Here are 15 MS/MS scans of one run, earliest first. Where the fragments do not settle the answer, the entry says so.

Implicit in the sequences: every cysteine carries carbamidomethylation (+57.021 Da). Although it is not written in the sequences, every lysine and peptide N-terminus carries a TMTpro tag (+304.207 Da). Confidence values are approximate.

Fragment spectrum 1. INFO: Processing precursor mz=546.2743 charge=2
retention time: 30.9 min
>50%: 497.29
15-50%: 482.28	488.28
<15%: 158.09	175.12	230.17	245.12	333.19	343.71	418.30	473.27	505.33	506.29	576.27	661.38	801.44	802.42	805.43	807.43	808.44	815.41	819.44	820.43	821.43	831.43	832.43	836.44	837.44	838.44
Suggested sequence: LSS[+79.9663]SASR 0.40; else LSSS[+79.9663]ASR 0.40; else LS[+79.9663]SSASR 0.10
The doubt is over which residue is modified.
Protein match: YTH domain-containing protein 1 (YTHDC1, Q96MU7)
Organism: Homo sapiens
Explained peaks for the first candidate: 158.09 = y1-17 | 175.12 = y1 | 245.12 = y2-17 | 333.19 = y3 | 418.30 = b1 | 497.29 = prec-98^2 | 505.33 = b2 | 576.27 = y6-98 | 661.38 = b4-98 | 819.44 = b6-98

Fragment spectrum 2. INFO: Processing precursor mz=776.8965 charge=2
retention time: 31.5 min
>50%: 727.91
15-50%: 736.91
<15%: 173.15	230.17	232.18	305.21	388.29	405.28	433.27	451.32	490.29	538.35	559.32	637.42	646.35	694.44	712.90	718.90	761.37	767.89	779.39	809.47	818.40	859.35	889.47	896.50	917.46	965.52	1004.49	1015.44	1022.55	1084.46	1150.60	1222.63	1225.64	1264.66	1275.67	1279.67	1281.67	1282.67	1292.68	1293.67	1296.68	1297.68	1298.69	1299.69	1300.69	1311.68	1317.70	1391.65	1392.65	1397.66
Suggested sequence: QGS[+79.9663]SDGVSK 0.98
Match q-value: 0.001
Protein match: Constitutive coactivator of PPAR-gamma-like protein 2 (FAM120C, Q9NX05)
Organism: Homo sapiens
Order taken from the database: none
Explained peaks: 305.21 = tag ion | 405.28 = a1 | 433.27 = b1 | 451.32 = y1 | 490.29 = b2 | 538.35 = y2 | 559.32 = b3-98 | 637.42 = y3 | 646.35 = b4-98 | 694.44 = y4 | 727.91 = prec-98^2 | 761.37 = b5-98 | 767.89 = prec-18^2 | 809.47 = y5 | 818.40 = b6-98 | 859.35 = b5 | 896.50 = y6 | 917.46 = b7-98 | 965.52 = y7-98 | 1004.49 = b8-98 | 1015.44 = b7 | 1022.55 = y8-98 | 1084.46 = b8-18

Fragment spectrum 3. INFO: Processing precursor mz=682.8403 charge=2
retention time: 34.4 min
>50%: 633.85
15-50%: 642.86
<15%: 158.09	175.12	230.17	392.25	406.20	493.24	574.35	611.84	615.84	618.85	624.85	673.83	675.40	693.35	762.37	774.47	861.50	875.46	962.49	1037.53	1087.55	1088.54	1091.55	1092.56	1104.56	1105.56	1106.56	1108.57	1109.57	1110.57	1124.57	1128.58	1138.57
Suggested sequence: SIS[+79.9663]TVSSGSR 0.98
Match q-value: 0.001
Protein match: Protein sprouty homolog 2 (SPRY2, O43597)
Organism: Homo sapiens
Order taken from the database: I2-S3, T4-V5, S7-S9
Explained peaks: 158.09 = y1-17 | 175.12 = y1 | 392.25 = b1 | 406.20 = y4 | 493.24 = y5 | 574.35 = b3-98 | 633.85 = prec-98^2 | 673.83 = prec-18^2 | 675.40 = b4-98 | 693.35 = y7 | 762.37 = y8-98 | 774.47 = b5-98 | 861.50 = b6-98 | 875.46 = y9-98

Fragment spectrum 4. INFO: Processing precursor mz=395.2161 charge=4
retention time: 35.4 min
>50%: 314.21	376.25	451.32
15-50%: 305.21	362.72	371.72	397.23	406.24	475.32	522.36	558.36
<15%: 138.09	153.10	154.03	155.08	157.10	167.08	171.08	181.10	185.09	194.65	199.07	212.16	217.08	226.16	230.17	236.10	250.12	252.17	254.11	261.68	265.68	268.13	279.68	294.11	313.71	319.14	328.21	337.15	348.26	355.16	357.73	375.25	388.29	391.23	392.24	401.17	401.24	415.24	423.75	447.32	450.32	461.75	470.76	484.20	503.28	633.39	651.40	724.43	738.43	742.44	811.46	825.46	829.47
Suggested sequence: AVT[+79.9663]PSSEAK 0.99
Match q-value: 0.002
Protein match: Ataxin-2 (ATXN2, Q99700)
Organism: Homo sapiens
Order taken from the database: T3-P4
Explained peaks: 157.10 = internal PS-28 | 167.08 = internal PS-18 | 185.09 = internal PS | 199.07 = internal SE-18 | 217.08 = internal SE | 226.16 = y1^2 | 261.68 = y2^2 | 305.21 = tag ion | 348.26 = a1 | 376.25 = b1 | 401.17 = internal PSSE | 447.32 = a2 | 451.32 = y1 | 475.32 = b2 | 503.28 = y7-98^2 | 522.36 = y2 | 558.36 = b3-98 | 633.39 = y3-18 | 651.40 = y3 | 738.43 = y4 | 742.44 = b5-98 | 825.46 = y5 | 829.47 = b6-98

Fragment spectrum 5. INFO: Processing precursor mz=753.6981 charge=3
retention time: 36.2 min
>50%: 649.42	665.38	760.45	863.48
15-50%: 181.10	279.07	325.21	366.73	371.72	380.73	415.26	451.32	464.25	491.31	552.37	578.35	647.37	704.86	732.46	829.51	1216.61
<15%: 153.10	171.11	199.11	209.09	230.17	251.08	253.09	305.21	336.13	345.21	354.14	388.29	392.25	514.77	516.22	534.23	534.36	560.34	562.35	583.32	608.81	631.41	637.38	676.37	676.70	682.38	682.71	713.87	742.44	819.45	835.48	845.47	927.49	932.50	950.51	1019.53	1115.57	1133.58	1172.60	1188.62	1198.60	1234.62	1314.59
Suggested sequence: SVSSPTSS[+79.9663]NTPT[+79.9663]PTK 0.80; else SVSSPTSSNT[+79.9663]PT[+79.9663]PTK 0.15
The doubt is over which residue is modified.
Protein match: Cytospin-B (SPECC1, Q5M775)
Organism: Homo sapiens
Explained peaks for the first candidate: 171.11 = internal PT-28 | 181.10 = internal PT-18 | 199.11 = internal PT | 251.08 = internal PT[+79.9663]-28 | 279.07 = internal PT[+79.9663] | 305.21 = tag ion | 325.21 = y3^2 | 366.73 = y4-98^2 | 392.25 = b1 | 415.26 = y5-98^2 | 451.32 = y1 | 464.25 = y5^2 | 491.31 = b2 | 514.77 = y6^2 | 534.36 = y2-18 | 552.37 = y2 | 560.34 = b3-18 | 578.35 = b3 | 631.41 = y3-18 | 637.38 = a4 | 647.37 = b4-18 | 649.42 = y3 | 665.38 = b4 | 732.46 = y4-98 | 829.51 = y5-98 | 835.48 = a6 | 845.47 = b6-18 | 863.48 = b6 | 927.49 = y5 | 932.50 = b7-18 | 950.51 = b7 | 1019.53 = b8-98 | 1133.58 = b9-98 | 1234.62 = b10-98 | 1314.59 = b10-18

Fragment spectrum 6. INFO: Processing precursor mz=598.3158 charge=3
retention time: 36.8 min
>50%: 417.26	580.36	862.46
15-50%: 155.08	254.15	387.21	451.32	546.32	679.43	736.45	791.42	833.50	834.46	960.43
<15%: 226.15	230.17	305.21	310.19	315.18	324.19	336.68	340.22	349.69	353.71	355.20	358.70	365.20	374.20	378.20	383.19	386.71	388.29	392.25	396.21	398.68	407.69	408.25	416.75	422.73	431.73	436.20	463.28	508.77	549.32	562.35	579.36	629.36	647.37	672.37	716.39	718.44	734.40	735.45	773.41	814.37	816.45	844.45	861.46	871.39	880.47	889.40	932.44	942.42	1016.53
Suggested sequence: SAT[+79.9663]TSGAPGVEK 0.90; else SATT[+79.9663]SGAPGVEK 0.05
The doubt is over which residue is modified.
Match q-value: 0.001
Protein match: Ral GTPase-activating protein subunit alpha-2 (RALGAPA2, Q2PPJ7)
Organism: Homo sapiens
Order taken from the database: T3-G6
Explained peaks for the first candidate: 155.08 = internal PG | 254.15 = internal PGV | 305.21 = tag ion | 340.22 = y3^2 | 383.19 = internal PGVE | 392.25 = b1 | 408.25 = y5-18^2 | 417.26 = y5^2 | 451.32 = y1 | 463.28 = b2 | 546.32 = b3-98 | 562.35 = y2-18 | 580.36 = y2 | 647.37 = b4-98 | 679.43 = y3 | 718.44 = y4-18 | 734.40 = b5-98 | 736.45 = y4 | 791.42 = b6-98 | 814.37 = b5-18 | 833.50 = y5 | 862.46 = b7-98 | 871.39 = b6-18 | 889.40 = b6 | 932.44 = a7 | 942.42 = b7-18 | 960.43 = b7 | 1016.53 = b9-98

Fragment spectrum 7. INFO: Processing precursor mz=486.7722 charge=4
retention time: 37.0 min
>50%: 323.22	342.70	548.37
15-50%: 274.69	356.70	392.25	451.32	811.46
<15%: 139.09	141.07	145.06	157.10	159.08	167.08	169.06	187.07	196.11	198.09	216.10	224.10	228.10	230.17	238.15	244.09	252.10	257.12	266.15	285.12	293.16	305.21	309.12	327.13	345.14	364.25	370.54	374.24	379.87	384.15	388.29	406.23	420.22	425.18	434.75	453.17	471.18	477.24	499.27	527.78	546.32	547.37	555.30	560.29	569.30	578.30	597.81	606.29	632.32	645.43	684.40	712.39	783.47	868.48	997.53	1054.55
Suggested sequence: LT[+79.9663]LTAVDGGSPPK 0.50; else LTLTAVDGGS[+79.9663]PPK 0.15; else LT[+79.9663]ITAVDGGSPPK 0.10; else LTLT[+79.9663]AVDGGSPPK 0.10; else other 0.15
Explained peaks for the first candidate: 274.69 = y2^2 | 305.21 = tag ion | 323.22 = y3^2 | 451.32 = y1 | 548.37 = y2 | 645.43 = y3 | 684.40 = a3 | 712.39 = b3

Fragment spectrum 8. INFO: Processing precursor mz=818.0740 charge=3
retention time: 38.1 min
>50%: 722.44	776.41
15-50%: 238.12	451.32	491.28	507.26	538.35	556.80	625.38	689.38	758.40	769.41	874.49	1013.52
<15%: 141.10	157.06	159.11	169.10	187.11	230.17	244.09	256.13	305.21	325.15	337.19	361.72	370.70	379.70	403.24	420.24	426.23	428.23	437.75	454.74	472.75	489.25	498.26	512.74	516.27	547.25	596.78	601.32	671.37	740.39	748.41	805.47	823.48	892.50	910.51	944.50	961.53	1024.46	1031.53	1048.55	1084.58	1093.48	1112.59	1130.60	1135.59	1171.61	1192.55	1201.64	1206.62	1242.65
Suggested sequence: DAPTSPASVAS[+79.9663]SSSTPSSK 0.75; else DAPTSPASVASS[+79.9663]SSTPSSK 0.10; else DAPTSPASVASSS[+79.9663]STPSSK 0.10
The doubt is over which residue is modified.
Protein match: Transducin-like enhancer protein 3 (TLE3, Q04726)
Organism: Homo sapiens
Explained peaks for the first candidate: 141.10 = internal AP-28 | 159.11 = internal SV-28 | 169.10 = internal AP | 187.11 = internal SV | 238.12 = internal SPA-18 | 256.13 = internal SPA | 305.21 = tag ion | 361.72 = y4^2 | 403.24 = y5-18^2 | 420.24 = b1 | 426.23 = internal PASVA | 451.32 = y1 | 491.28 = b2 | 538.35 = y2 | 625.38 = y3 | 671.37 = b4-18 | 689.38 = b4 | 722.44 = y4 | 748.41 = a5 | 758.40 = b5-18 | 776.41 = b5 | 805.47 = y5-18 | 823.48 = y5 | 892.50 = y6-18 | 910.51 = y6 | 944.50 = b7 | 1013.52 = b8-18 | 1031.53 = b8 | 1084.58 = y8 | 1112.59 = b9-18 | 1130.60 = b9 | 1201.64 = b10

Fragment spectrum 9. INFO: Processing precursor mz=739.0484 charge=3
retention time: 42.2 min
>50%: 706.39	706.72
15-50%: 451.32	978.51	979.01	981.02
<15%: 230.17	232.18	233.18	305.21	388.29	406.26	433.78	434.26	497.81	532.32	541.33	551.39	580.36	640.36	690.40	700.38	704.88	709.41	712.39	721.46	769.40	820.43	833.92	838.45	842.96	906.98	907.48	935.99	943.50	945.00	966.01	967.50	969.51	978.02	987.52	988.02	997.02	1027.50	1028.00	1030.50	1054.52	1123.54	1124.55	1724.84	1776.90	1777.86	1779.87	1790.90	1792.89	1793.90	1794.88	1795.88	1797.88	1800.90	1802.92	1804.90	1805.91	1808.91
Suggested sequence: EKQS[+79.9663]SEEEEK 0.95
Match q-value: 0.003
Protein match: Zinc transporter SLC39A7 (SLC39A7, Q92504)
Organism: Homo sapiens
Order taken from the database: none
Explained peaks: 305.21 = tag ion | 406.26 = a1 | 433.78 = b2^2 | 434.26 = b1 | 451.32 = y1 | 497.81 = b3^2 | 532.32 = b4-98^2 | 580.36 = y2 | 640.36 = b6-98^2 | 704.88 = b7-98^2 | 706.39 = prec-98^3 | 706.72 = prec-98^3 isotope | 709.41 = y3 | 769.40 = b8-98^2 | 820.43 = y4-18 | 833.92 = b9-98^2 | 838.45 = y4 | 967.50 = y5 | 1054.52 = y6 | 1123.54 = y7-98

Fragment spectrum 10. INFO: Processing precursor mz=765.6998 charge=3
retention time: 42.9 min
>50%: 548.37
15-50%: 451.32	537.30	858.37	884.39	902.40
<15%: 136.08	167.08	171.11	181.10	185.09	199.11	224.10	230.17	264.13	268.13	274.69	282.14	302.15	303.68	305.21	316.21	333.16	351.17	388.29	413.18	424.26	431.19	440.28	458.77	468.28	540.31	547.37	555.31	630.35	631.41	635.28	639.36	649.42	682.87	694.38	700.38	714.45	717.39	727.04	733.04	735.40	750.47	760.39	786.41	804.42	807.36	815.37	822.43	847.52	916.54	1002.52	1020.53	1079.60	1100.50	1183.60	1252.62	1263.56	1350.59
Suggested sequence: YS[+79.9663]PTSPTYS[+79.9663]PTTPK 0.98
Protein match: DNA-directed RNA polymerase II subunit RPB1 (POLR2A, P24928)
Organism: Homo sapiens
Order taken from the database: P3-S9
Explained peaks: 136.08 = imm(Y) | 167.08 = internal SP-18 | 171.11 = internal PT-28 | 181.10 = internal PT-18 | 185.09 = internal SP | 199.11 = internal PT | 274.69 = y2^2 | 305.21 = tag ion | 316.21 = y3-18^2 | 424.26 = y5^2 | 440.28 = a1 | 451.32 = y1 | 458.77 = y6-98^2 | 468.28 = b1 | 537.30 = b2-98 | 540.31 = y7-98^2 | 548.37 = y2 | 631.41 = y3-18 | 635.28 = b2 | 639.36 = y9-98^2 | 649.42 = y3 | 682.87 = y10-98^2 | 733.04 = prec-98^3 | 735.40 = b4-98 | 750.47 = y4 | 815.37 = b4-18 | 822.43 = b5-98 | 847.52 = y5 | 902.40 = b5-18 | 916.54 = y6-98 | 1020.53 = b7-98 | 1079.60 = y7-98 | 1100.50 = b7-18 | 1183.60 = b8-98 | 1263.56 = b8-18 | 1350.59 = b9-98

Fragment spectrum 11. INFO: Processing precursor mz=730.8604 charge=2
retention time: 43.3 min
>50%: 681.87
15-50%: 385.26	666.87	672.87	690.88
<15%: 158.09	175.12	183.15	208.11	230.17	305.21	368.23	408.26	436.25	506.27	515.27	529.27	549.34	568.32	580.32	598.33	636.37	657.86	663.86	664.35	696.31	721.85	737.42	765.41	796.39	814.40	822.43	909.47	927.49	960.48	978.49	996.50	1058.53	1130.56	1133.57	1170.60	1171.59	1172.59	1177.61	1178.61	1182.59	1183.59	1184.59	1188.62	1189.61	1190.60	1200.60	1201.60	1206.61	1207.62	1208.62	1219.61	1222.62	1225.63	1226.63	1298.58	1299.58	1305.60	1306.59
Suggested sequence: MISEGSS[+79.9663]PIR 0.99
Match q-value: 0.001
Protein match: C-Jun-amino-terminal kinase-interacting protein 2 (MAPK8IP2, Q13387)
Organism: Homo sapiens
Order taken from the database: P8-I9
Explained peaks: 158.09 = y1-17 | 175.12 = y1 | 305.21 = tag ion | 368.23 = y3-17 | 385.26 = y3 | 408.26 = a1 | 436.25 = b1 | 549.34 = b2 | 598.33 = y6-98 | 636.37 = b3 | 681.87 = prec-98^2 | 696.31 = y6 | 721.85 = prec-18^2 | 737.42 = a4 | 765.41 = b4 | 814.40 = y8-98 | 822.43 = b5 | 909.47 = b6 | 927.49 = y9-98 | 978.49 = b7-98 | 1188.62 = b9-98

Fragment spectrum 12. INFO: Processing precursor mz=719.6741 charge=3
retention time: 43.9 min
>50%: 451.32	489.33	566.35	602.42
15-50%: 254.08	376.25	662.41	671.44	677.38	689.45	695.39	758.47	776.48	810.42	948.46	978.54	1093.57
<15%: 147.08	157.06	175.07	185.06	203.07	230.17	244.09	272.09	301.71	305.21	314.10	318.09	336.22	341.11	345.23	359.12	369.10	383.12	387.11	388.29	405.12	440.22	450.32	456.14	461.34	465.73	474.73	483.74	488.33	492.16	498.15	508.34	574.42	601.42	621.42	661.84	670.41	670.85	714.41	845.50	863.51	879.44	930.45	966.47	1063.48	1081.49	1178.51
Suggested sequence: AIISSSDDSS[+79.9663]DEDK 0.90; else AIISSSDDS[+79.9663]SDEDK 0.05
The doubt is over which residue is modified.
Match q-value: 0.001
Protein match: RNA polymerase-associated protein CTR9 homolog (CTR9, Q6PD62)
Organism: Homo sapiens
Order taken from the database: S9-S10
Explained peaks for the first candidate: 147.08 = internal SS-28 | 157.06 = internal SS-18 | 175.07 = internal SS | 185.06 = internal SD-18 | 203.07 = internal SD | 305.21 = tag ion | 318.09 = internal SDD | 376.25 = b1 | 405.12 = internal SSDD | 440.22 = y5-98^2 | 451.32 = y1 | 461.34 = a2 | 483.74 = y6-98^2 | 489.33 = b2 | 566.35 = y2 | 574.42 = a3 | 602.42 = b3 | 671.44 = b4-18 | 677.38 = y3-18 | 689.45 = b4 | 695.39 = y3 | 758.47 = b5-18 | 776.48 = b5 | 810.42 = y4 | 845.50 = b6-18 | 863.51 = b6 | 879.44 = y5-98 | 966.47 = y6-98 | 978.54 = b7 | 1081.49 = y7-98 | 1093.57 = b8

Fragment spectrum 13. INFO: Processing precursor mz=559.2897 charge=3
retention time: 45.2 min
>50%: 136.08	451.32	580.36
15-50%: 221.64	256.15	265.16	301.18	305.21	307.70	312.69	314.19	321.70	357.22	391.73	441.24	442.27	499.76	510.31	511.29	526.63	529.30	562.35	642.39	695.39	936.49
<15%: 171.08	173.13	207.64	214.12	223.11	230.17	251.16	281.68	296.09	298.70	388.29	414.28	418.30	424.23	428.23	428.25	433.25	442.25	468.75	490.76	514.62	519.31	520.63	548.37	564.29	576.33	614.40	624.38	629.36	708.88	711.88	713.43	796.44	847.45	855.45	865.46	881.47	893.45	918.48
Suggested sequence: HSLAS[+79.9663]TDEK 0.99
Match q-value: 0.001
Protein match: Prolow-density lipoprotein receptor-related protein 1 (LRP1, Q07954)
Organism: Homo sapiens
Order taken from the database: none
Explained peaks: 221.64 = b1^2 | 256.15 = b2-18^2 | 265.16 = b2^2 | 281.68 = y2-18^2 | 305.21 = tag ion | 312.69 = b3-18^2 | 321.70 = b3^2 | 357.22 = b4^2 | 391.73 = b5-98^2 | 414.28 = a1 | 442.25 = b6-98^2 | 442.27 = b1 | 451.32 = y1 | 468.75 = y6-98^2 | 499.76 = b7-98^2 | 511.29 = b2-18 | 526.63 = prec-98^3 | 529.30 = b2 | 562.35 = y2-18 | 564.29 = b8-98^2 | 580.36 = y2 | 614.40 = a3 | 624.38 = b3-18 | 642.39 = b3 | 695.39 = y3 | 713.43 = b4 | 796.44 = y4 | 865.46 = y5-98 | 936.49 = y6-98

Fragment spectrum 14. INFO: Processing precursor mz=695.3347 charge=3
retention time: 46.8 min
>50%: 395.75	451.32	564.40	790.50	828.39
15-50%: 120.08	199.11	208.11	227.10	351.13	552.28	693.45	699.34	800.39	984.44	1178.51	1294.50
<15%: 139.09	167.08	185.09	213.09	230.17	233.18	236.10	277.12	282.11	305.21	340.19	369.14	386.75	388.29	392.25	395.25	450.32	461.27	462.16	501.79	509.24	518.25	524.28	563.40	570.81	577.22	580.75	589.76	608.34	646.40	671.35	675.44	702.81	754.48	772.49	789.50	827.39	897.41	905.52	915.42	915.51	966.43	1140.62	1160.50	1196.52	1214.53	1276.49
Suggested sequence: SCFESS[+79.9663]PDPELK 0.98
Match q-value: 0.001
Protein match: Serine/arginine repetitive matrix protein 2 (SRRM2, Q9UQ35)
Organism: Homo sapiens
Order taken from the database: none
Explained peaks: 120.08 = imm(F) | 185.09 = internal PD-28 | 199.11 = internal PE-28 | 213.09 = internal PD | 227.10 = internal PE | 277.12 = internal FE | 305.21 = tag ion | 340.19 = internal PEL | 386.75 = y4-18^2 | 392.25 = b1 | 395.75 = y4^2 | 451.32 = y1 | 501.79 = y6^2 | 524.28 = a2 | 552.28 = b2 | 564.40 = y2 | 671.35 = a3 | 675.44 = y3-18 | 693.45 = y3 | 699.34 = b3 | 772.49 = y4-18 | 790.50 = y4 | 800.39 = a4 | 828.39 = b4 | 897.41 = b5-18 | 905.52 = y5 | 915.42 = b5 | 984.44 = b6-98 | 1196.52 = b8-98 | 1276.49 = b8-18 | 1294.50 = b8

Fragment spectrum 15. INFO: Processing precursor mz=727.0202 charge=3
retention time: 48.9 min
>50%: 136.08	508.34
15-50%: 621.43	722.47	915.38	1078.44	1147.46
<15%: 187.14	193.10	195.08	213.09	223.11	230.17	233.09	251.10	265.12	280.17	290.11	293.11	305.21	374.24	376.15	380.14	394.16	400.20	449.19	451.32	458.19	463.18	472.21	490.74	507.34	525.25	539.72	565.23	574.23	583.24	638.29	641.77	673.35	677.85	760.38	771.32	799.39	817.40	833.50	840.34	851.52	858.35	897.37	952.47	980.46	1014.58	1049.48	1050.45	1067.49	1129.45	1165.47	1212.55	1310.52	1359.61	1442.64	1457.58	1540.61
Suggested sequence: S[+79.9663]PSDSGYSYETIGK 0.99
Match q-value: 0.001
Protein match: Microtubule-associated protein 1B (MAP1B, P46821)
Organism: Homo sapiens
Order taken from the database: P2-D4
Explained peaks: 136.08 = imm(Y) | 223.11 = internal YS-28 | 233.09 = internal YS-18 | 251.10 = internal YS | 265.12 = internal YE-28 | 293.11 = internal YE | 305.21 = tag ion | 376.15 = internal YET-18 | 380.14 = internal SYE | 394.16 = internal YET | 451.32 = y1 | 472.21 = b1 | 508.34 = y2 | 621.43 = y3 | 638.29 = b3-18 | 673.35 = b4-98 | 722.47 = y4 | 760.38 = b5-98 | 771.32 = b4 | 817.40 = b6-98 | 833.50 = y5-18 | 840.34 = b5-18 | 851.52 = y5 | 858.35 = b5 | 897.37 = b6-18 | 915.38 = b6 | 980.46 = b7-98 | 1014.58 = y6 | 1050.45 = a7 | 1067.49 = b8-98 | 1078.44 = b7 | 1147.46 = b8-18 | 1165.47 = b8 | 1310.52 = b9-18 | 1359.61 = b10-98 | 1457.58 = b10 | 1540.61 = b11-18

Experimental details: Source species: Homo sapiens. The sample: run type: fraction series; extract: Fe-NTA phosphopeptide enrichment; fraction: 4. The digest was prepared with trypsin. Spectra were acquired by HCD fragmentation; the instrument was Orbitrap Ascend.